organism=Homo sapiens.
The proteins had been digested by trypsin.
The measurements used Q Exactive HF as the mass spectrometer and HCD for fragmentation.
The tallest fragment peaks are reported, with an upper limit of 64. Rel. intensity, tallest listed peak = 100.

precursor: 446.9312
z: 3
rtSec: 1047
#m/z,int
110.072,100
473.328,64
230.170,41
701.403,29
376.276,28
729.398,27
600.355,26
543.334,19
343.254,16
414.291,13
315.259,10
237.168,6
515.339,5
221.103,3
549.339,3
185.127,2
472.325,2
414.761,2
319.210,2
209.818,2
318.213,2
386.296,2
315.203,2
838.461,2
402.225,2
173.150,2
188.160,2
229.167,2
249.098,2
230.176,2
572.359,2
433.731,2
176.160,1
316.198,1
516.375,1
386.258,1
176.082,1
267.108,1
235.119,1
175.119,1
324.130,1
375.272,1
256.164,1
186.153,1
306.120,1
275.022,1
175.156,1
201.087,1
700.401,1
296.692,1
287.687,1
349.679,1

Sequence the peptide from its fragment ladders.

The precursor ion at m/z 446.9312 carries charge 3+, so its neutral mass is 1337.772 Da.

b ladder, starting at 1.007 for a proton, read from the N-terminus:
b1 343.254: +342.247 = L/I with the terminal +229.16
b2 414.291: +71.037 = A
b3 543.334: +129.043 = E
b4 600.355: +57.021 = G
b5 729.398: +129.043 = E
MH+ minus water minus the last b ion: 591.37 = an open gap

These steps get as far as [TMT6plex]-LAEGE<591.37>, leaving the gaps open. Mass does not tell L from I, so L stands for either.

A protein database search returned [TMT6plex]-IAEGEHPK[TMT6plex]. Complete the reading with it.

591.37: HPK[TMT6plex], 591.370 by calculation
The peptide's calculated mass is 1337.771 Da.

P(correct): 99%
Labelled peaks: 110.072 (immonium H), 201.087 (AE internal), 230.170 (tag ion), 235.119 (HP internal), 237.168 (y2 2+), 249.098 (EH-H2O internal), 267.108 (EH internal), 306.120 (GEH-H2O internal), 315.259 (a1), 324.130 (GEH internal), 343.254 (b1), 376.276 (y1), 386.296 (a2), 414.291 (b2), 433.731 (b6 2+), 473.328 (y2), 515.339 (a3), 543.334 (b3), 572.359 (a4), 600.355 (b4), 701.403 (a5), 729.398 (b5)